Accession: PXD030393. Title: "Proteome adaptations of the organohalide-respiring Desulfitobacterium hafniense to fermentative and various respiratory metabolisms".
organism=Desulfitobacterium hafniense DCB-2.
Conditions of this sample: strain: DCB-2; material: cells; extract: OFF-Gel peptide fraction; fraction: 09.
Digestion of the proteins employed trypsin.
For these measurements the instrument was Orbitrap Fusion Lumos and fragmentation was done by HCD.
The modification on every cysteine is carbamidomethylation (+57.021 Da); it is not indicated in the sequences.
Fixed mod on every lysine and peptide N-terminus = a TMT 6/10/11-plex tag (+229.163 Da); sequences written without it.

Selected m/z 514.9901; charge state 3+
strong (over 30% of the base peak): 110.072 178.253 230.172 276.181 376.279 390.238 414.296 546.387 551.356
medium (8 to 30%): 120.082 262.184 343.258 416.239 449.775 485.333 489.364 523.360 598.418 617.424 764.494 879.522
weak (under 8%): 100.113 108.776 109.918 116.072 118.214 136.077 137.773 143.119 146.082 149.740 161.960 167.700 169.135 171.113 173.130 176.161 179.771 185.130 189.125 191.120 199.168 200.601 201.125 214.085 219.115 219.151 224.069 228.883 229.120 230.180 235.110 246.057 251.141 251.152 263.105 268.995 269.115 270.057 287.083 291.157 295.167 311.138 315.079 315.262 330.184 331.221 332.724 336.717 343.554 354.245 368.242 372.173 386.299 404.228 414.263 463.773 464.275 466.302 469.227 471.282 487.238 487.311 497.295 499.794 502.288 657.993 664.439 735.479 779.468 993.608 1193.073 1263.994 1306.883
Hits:
1) IAHLDFAGLK | very strong
Modifications: only the fixed ones; Formula: C67[13C]8H121N15[15N]2O17; Precursor error: +9.7 ppm; Matched intensity: 69%; Protein's organism: Desulfitobacterium hafniense; Neutral mass: 1541.948 Da
Fragment matches:
- 110.072: immonium H
- 120.082: immonium F
- 143.119: int. GL-CO
- 171.113: int. GL
- 191.120: int. FA-CO
- 201.125: int. LD-CO
- 219.115: int. FA
- 229.120: int. LD
- 230.172: intact tag
- 235.110: int. DF-CO
- 251.152: int. HL
- 263.105: int. DF
- 276.181: b3++
- 315.262: a1
- 332.724: b4++
- 343.258: b1
- 376.279: y1
- 386.299: a2
- 390.238: b5++
- 414.296: b2
- 463.773: b6++
- 464.275: b6++ isotope
- 489.364: y2
- 523.360: a3
- 546.387: y3
- 551.356: b3
- 617.424: y4
- 664.439: b4
- 764.494: y5
- 779.468: b5
- 879.522: y6